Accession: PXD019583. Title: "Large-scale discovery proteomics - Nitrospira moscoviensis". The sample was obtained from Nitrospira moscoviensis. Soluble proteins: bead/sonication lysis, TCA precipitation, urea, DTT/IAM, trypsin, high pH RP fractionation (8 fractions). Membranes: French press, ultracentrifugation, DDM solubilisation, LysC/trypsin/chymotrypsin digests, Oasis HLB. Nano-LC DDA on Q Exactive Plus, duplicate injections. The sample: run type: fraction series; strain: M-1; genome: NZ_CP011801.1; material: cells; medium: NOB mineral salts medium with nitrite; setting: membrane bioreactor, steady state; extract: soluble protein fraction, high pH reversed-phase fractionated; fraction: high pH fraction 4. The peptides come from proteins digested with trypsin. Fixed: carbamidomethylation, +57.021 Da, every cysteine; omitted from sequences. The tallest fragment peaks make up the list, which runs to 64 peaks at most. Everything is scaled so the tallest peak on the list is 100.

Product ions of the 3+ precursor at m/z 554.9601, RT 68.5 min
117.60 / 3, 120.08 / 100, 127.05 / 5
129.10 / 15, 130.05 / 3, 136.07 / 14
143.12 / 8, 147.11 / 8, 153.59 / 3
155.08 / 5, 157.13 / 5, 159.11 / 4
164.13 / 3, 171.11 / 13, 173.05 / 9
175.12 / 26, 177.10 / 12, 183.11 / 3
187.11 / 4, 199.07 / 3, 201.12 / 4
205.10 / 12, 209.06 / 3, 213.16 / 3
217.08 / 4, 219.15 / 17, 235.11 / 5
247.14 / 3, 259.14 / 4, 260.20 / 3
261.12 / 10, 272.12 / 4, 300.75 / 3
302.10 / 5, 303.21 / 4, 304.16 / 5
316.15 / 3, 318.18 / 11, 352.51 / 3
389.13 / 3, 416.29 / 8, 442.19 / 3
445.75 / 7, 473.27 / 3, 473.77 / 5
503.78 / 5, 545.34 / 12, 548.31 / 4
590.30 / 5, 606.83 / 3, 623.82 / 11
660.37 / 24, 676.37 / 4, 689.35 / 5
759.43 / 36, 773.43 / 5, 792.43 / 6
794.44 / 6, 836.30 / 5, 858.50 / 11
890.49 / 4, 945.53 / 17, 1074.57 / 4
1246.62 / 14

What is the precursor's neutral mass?
Multiplying (m/z − 1.00728) by 3 gives a neutral mass of 1661.858 Da.

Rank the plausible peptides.
  LGFVGDESVVDELKR: very high

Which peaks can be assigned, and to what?
175.12 -> y1, 303.21 -> y2, 416.29 -> y3, 545.34 -> y4, 660.37 -> y5, 759.43 -> y6, 858.50 -> y7, 945.53 -> y8, 473.27 -> y8²⁺, 1074.57 -> y9, 1246.62 -> y11, 623.82 -> y11²⁺, 171.11 -> b2, 318.18 -> b3, 143.12 -> a2, 159.11 -> int(SV-CO), 173.05 -> int(GD), 177.10 -> int(GF-CO), 187.11 -> int(SV), 199.07 -> int(ES-H2O), 205.10 -> int(GF), 217.08 -> int(ES), 272.12 -> int(VGD), 302.10 -> int(GDE), 304.16 -> int(GFV), 389.13 -> int(GDES), 120.08 -> F immonium

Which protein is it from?
HEAT repeat domain-containing protein (NITMOv2_0190, A0A0K2G6S4), residues 215 to 229.

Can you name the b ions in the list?
b2 and b3.